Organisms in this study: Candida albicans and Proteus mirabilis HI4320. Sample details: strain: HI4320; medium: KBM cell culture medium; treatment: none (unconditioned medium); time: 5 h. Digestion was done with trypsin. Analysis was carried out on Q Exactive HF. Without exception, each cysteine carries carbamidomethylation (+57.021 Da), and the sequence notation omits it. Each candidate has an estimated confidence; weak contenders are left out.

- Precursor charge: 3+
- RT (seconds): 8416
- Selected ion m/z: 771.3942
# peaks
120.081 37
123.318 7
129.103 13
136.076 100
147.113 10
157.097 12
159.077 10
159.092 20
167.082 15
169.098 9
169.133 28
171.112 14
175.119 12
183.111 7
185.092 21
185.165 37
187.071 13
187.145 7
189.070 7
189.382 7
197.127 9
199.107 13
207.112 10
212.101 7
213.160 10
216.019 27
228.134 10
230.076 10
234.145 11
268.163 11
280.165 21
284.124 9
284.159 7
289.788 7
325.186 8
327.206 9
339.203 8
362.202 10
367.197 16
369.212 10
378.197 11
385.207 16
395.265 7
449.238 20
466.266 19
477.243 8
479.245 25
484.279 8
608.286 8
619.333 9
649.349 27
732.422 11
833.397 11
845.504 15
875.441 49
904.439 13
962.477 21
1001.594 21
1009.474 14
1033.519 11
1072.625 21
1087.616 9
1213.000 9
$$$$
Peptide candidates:
* VLPSLSVYGEAYASPEGLTSGSK (90%)
Elemental formula: C103H162N24O36 | Monoisotopic mass: 2311.1584 Da | Error: +1.0 ppm | Explained intensity: 37% | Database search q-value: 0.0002 | Protein: Exported protein (PMI1739, B4EZ36) | Protein positions: 107-129 | Organism: Proteus mirabilis | Neutral mass: 2311.161 Da | Residues the ladder does not order: V1-L2, P3-Y12, P15-E16, G17-L18, S20-G21
Labelled peaks: y1-H2O (129.10), Imm-Y (136.08), y1 (147.11), a2 (185.17), b2 (213.16), y2 (234.15), internal PEG (284.12), y4 (378.20), internal PSLS (385.21), y5 (479.25), internal PSLSV (484.28), y7 (649.35), y9 (875.44), y10 (962.48), y11 (1033.52)